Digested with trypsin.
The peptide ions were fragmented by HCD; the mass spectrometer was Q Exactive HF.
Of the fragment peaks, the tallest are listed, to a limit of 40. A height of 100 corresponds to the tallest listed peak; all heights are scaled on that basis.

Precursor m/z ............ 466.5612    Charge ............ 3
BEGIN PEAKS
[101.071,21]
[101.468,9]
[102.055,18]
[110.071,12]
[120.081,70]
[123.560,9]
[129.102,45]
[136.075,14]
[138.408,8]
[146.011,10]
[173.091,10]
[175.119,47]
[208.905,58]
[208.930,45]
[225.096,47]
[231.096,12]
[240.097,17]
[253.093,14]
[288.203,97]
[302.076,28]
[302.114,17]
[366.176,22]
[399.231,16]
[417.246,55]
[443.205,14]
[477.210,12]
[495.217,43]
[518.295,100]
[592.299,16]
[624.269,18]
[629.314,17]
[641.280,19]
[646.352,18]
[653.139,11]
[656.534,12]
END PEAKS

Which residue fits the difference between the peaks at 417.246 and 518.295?
A residue mass of 101.048, that of threonine (T), matches the observed gap of 101.049.

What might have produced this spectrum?
N(deam)HLEEQQTEIR
Certainty: 98%

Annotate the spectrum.
101.07 (immonium Q) | 102.06 (immonium E) | 110.07 (immonium H) | 175.12 (y1) | 225.10 (a2) | 231.10 (internal TE) | 253.09 (b2) | 288.20 (y2) | 366.18 (b3) | 399.23 (y3-H2O) | 417.25 (y3) | 477.21 (b4-H2O) | 495.22 (b4) | 518.30 (y4) | 624.27 (b5) | 646.35 (y5)

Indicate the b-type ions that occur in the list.
b2, b3, b4 and b5.

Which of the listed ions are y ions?
y1, y2, y3, y4 and y5.